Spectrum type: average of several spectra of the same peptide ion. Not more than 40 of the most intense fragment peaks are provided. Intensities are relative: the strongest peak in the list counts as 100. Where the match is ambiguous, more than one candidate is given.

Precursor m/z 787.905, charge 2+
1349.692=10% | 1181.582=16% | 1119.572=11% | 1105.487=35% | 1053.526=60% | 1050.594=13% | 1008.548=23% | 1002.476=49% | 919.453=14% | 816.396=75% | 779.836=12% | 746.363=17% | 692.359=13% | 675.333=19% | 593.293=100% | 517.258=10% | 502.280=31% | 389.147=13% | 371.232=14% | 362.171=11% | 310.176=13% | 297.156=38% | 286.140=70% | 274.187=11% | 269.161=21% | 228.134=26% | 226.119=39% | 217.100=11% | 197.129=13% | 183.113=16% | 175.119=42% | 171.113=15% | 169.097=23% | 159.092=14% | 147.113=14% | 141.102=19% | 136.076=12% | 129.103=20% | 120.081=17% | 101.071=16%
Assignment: LGDVATVTDSVQDVR
Confidence: high, 99%
Calculated mass: 1573.7948 Da
Protein: Multidrug resistance protein MdtC (mdtC, P76399)
Residues: 256-270
Order not shown by the fragments: L1-G2, V4-A5, T6-V7, T8-D13
What each peak is:
b3: 286.140
y1: 175.119
imm(Q): 101.071
b2: 171.113
y8: 919.453
y2: 274.187
y10: 1119.572

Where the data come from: Sample: Escherichia coli. Spectra were acquired by HCD fragmentation.